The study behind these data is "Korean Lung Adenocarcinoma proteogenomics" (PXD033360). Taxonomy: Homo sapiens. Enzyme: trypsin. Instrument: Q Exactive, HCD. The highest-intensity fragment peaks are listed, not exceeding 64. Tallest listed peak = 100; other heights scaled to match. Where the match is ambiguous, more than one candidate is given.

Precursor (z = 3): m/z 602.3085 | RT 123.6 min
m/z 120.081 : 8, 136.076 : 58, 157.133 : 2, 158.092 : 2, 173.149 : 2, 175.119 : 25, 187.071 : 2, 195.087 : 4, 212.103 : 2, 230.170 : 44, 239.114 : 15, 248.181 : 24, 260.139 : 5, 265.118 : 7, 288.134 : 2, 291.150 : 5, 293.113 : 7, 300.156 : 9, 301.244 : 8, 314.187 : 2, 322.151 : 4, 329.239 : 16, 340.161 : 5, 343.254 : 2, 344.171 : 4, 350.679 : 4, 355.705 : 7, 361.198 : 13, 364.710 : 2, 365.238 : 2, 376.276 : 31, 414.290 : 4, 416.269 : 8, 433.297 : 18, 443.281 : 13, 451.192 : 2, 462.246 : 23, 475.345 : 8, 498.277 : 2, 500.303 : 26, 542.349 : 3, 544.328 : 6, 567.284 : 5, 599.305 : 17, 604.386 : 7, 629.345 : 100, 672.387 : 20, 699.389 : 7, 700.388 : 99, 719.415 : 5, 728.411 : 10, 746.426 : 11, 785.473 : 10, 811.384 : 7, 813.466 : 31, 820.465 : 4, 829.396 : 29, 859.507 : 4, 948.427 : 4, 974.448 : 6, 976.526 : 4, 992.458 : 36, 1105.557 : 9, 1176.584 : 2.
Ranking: {"(tmt)-VNGEAIYETHTWR": 0.99}
Modified residues: a TMT 6/10/11-plex tag on the N-terminus
Formula: C78[13C]4H122N21[15N]O24
Calculated monoisotopic mass: 1803.9107 Da
Mass error: -3.9 ppm
Share of listed intensity explained: 76%
Backbone bonds with an ion: 12 of 12
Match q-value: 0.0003
Protein: Plasma alpha-L-fucosidase (FUCA2, Q9BTY2)
Residues: 362-374
Species: Homo sapiens
Observed mass: 1803.904 Da
Order not fixed by the main ion series: none
Labelled peaks: y1+ +R = 175.119, y2+ +W = 361.198, y3+ +T = 462.246, y4+ +H = 599.305, y4++ = 300.156, y5++ +T = 350.679, y6+ +E = 829.396, y7+ +Y = 992.458, y9+ +AI = 1176.584, b1+ +(tmt)-V = 329.239, b2+ +N = 443.281, b3+ +G = 500.303, b4+ +E = 629.345, b5+ +A = 700.388, b6+ +I = 813.466, b7+ +Y = 976.526, y1-NH3+ = 158.092, y2-NH3+ = 344.171, y4-H2O++ = 291.150, y6-H2O+ = 811.384, y7-H2O+ = 974.448, a1+ = 301.244, a5+ = 672.387, a6+ = 785.473, internal-GE = 187.071, internal-TH = 239.114, internal-TW-CO = 260.139, internal-YE-CO = 265.118, internal-TW = 288.134, internal-YE = 293.113, internal-THT-H2O = 322.151, internal-THT = 340.161, Imm-Y = 136.076, cleaved tag = 230.170
Another precursor seems to contribute: (tmt)-SVQTTLQTDEVK(tmt) (3+), giving y1+ = 376.276, b2+ = 416.269, y2+ = 475.345, b3+ = 544.328, y3+ = 604.386, y4+ = 719.415, b5+ = 746.426, y5+ = 820.465, b6+ = 859.507